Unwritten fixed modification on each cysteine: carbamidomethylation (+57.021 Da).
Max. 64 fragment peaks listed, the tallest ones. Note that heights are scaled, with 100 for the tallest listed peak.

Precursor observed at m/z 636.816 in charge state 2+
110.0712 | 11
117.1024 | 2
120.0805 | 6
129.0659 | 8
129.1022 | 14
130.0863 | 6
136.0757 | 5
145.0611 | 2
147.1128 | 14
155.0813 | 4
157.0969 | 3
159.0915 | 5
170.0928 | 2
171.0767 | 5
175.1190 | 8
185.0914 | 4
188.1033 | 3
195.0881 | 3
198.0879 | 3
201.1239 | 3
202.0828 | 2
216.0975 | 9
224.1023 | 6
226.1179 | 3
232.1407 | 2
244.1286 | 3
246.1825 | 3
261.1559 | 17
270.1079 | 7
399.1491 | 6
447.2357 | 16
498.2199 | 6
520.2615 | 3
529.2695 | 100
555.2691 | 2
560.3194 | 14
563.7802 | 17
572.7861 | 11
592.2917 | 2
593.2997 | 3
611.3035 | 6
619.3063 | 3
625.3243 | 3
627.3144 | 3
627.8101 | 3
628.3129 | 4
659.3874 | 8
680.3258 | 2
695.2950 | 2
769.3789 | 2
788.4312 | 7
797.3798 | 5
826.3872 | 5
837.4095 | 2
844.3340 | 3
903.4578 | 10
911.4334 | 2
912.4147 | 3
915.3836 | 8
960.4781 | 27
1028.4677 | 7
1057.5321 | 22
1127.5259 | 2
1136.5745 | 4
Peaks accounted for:
mz,ion
147.1128,y1
261.1559,y2
447.2357,y3
560.3194,y4
659.3874,y5
788.4312,y6
903.4578,y7
960.4781,y8
1057.5321,y9
529.2695,y9++
572.7861,y10++
129.0659,b2
216.0975,b3
826.3872,b9
129.1022,y1-H2O
130.0863,y1-NH3
244.1286,y2-NH3
520.2615,y9-H2O++
563.7802,y10-H2O++
592.2917,y11-H2O++
198.0879,b3-H2O
695.2950,b8-H2O
188.1033,a3
627.8101,precursor-H2O++
145.0611,int. GS
155.0813,int. PG
157.0969,int. SP-CO
185.0914,int. SP
270.1079,int. PGD
399.1491,int. PGDE
498.2199,int. PGDEV
611.3035,int. PGDEVL
159.0915,Imm-W
628.3129,precursor-H2O++ iso1
Assignment: AGSPGDEVLWNK - 0.99
Elemental formula: C56H85N15O19
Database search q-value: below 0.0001
From protein: Transferrin receptor protein 1 (C8B, A0A2U9BKI9)
Protein positions: 163-174
Protein's organism: Scophthalmus maximus

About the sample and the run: Taxonomy: Scophthalmus maximus. Recorded for this sample: material: liver lipid droplets; time: 48 hours post-injection; treatment: PBS injection (control). Proteins were cut into peptides with trypsin. The instrument was Q Exactive HF, and the fragmentation method was HCD.